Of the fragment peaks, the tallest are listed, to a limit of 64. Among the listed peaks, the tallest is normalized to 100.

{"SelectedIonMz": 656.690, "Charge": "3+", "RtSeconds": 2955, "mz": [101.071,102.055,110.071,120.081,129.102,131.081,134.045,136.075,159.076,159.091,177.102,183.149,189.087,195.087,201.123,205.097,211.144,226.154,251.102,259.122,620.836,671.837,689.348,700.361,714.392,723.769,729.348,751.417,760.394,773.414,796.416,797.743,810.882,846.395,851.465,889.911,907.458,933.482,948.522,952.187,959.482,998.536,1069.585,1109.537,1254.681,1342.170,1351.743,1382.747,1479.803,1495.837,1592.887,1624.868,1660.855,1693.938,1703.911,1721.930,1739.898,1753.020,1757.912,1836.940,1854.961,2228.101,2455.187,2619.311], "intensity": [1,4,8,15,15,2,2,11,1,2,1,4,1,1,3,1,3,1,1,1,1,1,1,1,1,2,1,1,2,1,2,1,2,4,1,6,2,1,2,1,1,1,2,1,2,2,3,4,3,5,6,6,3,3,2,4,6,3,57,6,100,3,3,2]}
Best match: IPPDQQRLIFAGKQLED, 99%
Elemental formula: C88H142N24O27 | Calculated mass: 1967.0476 Da | Matched intensity: 63% | Measured neutral mass: 1967.048 Da | Residues whose order the peaks leave open: Q5-L8, G12-Q14, L15-E16
Identified fragments: imm. Q (101.07), imm. E (102.06), imm. F (120.08), y1 (134.05), a2 (183.15), b2 (211.14), y6 (689.35), y7 (760.39), y13²⁺ (773.41), y8 (907.46), b8 (948.52), b14 (1592.89), y14 (1660.86), y15-H2O (1739.90), y15 (1757.91), y16-H2O (1836.94), y16 (1854.96)

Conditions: Material from Bos taurus was analysed. The workflow contained no protease digestion step.